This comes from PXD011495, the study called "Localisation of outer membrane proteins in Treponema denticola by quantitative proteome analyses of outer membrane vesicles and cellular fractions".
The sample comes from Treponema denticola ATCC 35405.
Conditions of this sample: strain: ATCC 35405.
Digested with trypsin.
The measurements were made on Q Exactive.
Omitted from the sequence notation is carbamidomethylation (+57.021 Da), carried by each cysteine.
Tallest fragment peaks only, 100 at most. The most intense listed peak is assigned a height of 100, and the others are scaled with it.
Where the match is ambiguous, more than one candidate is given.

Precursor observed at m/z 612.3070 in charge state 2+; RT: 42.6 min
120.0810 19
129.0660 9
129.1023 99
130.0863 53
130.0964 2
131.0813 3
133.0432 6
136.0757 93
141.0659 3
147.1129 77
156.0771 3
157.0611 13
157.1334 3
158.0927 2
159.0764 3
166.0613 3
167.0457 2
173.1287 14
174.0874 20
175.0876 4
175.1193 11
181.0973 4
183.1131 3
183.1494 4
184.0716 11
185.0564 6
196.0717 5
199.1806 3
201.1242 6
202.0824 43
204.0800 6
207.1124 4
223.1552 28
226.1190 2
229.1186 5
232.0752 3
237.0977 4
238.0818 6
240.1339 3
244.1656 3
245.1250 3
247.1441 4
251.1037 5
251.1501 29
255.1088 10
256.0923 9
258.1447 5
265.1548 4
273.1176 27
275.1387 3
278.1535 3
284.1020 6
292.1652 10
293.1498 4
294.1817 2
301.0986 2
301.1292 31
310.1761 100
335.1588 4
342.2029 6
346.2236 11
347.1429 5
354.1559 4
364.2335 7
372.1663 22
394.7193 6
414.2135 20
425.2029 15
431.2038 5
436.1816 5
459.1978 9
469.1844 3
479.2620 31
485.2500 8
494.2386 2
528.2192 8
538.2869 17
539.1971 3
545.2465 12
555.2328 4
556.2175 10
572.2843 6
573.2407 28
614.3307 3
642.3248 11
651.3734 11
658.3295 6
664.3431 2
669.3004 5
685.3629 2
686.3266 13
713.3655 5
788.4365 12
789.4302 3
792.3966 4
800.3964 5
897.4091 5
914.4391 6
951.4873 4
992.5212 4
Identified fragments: y2 310.1761; y1-18 129.1023; Imm-Y 136.0757; y1 147.1129; y1-17 130.0863; b2 202.0824; int(YH) 301.1292; int(HIID) 479.2620; int(HI) 251.1501; b5 573.2407; int(HI-28) 223.1552; b3 273.1176; int(AYH) 372.1663; a2 174.0874; int(YHI) 414.2135; y4 538.2869; y3 425.2029; b6 686.3266; a5 545.2465; y6 788.4365; y5 651.3734; b2-18 184.0716; y2-18 292.1652; b3-18 255.1088; b5-17 556.2175; int(SAYH) 459.1978; b3-17 256.0923; int(AYHI) 485.2500; int(HII) 364.2335; b2-17 185.0564; int(IID) 342.2029; y6(2+) 394.7193; b8 914.4391; int(ID-28) 201.1242; a6 658.3295; b4 436.1816; b6-17 669.3004; int(ID) 229.1186; b8-17 897.4091; y7 951.4873; y2-17 293.1498; b5-18 555.2328; int(SA-18) 141.0659; a3 245.1250; int(SA) 159.0764; int(SA-28) 131.0813
Peptide: NSAYHIIDYK, probability 0.99
Modified residues: none | Chemical formula: C56H82N14O17 | Calculated monoisotopic mass: 1222.5982 Da | Precursor mass error: +1.0 ppm | Matched intensity: 78% | Bonds covered: 8 of 9 | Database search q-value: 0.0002 | Species: Treponema denticola